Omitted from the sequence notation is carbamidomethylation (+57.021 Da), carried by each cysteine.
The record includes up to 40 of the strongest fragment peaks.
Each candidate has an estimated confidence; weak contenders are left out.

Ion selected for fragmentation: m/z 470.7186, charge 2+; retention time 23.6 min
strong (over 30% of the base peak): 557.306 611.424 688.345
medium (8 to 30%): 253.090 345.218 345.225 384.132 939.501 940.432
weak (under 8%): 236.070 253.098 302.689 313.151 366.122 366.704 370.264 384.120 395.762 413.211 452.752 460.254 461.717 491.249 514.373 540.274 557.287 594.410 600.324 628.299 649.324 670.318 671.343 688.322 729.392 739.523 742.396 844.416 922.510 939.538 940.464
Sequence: N(deam)HMPDIGR (prob. 99%)
Intensity explained: 62% | Bond coverage: 5 of 7 | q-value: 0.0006 | Source protein: RHS repeat-associated core domain-containing protein (D1632_15395, A0A3M7L9P9) | Organism: Chryseobacterium nematophagum
Peaks accounted for: 236.070 b2-NH3+ | 253.090 b2+ | 345.225 y3+ | 366.122 b3-H2O+ | 384.132 b3+ | 413.211 y7++ | 460.254 y4+ | 461.717 precursor-H2O++ | 540.274 y5-NH3+ | 557.306 y5+ | 688.345 y6+ | 940.432 precursor+

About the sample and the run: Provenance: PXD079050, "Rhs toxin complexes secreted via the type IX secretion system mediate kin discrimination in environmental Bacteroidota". This sample is of Chryseobacterium nematophagum origin. Proteins were digested with trypsin. Mass spectrometer: timsTOF HT.